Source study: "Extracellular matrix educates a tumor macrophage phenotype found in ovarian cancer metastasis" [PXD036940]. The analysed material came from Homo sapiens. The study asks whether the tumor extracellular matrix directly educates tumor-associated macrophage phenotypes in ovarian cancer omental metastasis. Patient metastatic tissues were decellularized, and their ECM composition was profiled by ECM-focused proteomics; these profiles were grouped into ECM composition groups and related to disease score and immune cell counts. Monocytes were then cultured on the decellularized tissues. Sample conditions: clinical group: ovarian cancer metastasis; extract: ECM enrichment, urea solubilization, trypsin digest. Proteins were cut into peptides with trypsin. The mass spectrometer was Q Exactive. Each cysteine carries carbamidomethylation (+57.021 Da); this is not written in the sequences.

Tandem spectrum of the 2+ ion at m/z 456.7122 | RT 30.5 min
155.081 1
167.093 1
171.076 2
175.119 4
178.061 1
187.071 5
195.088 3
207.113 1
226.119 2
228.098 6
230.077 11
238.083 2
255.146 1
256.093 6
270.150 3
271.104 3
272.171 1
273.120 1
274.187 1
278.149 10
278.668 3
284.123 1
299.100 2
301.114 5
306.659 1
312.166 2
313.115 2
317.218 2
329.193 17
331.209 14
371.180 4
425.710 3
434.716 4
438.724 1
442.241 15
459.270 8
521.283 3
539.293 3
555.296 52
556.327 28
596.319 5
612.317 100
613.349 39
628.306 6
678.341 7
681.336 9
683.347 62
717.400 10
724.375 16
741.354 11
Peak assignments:
175.119 y1 +R
272.171 y2 +P
329.193 y3 +G
442.241 y4 +P[Oxidation]
278.149 y5 2+ +P[Oxidation]
612.317 y6 +G
306.659 y6 2+
301.114 b3 +GDQ
255.146 y2-NH3
312.166 y3-NH3
273.120 a3
155.081 int. GP
171.076 int. GP[Oxidation]
284.123 int. GP[Oxidation]P[Oxidation]
Interpretation: GDQGP[Oxidation]P[Oxidation]GPR
Conf.: favoured
Next best: nothing close
Neutral mass: 911.410 Da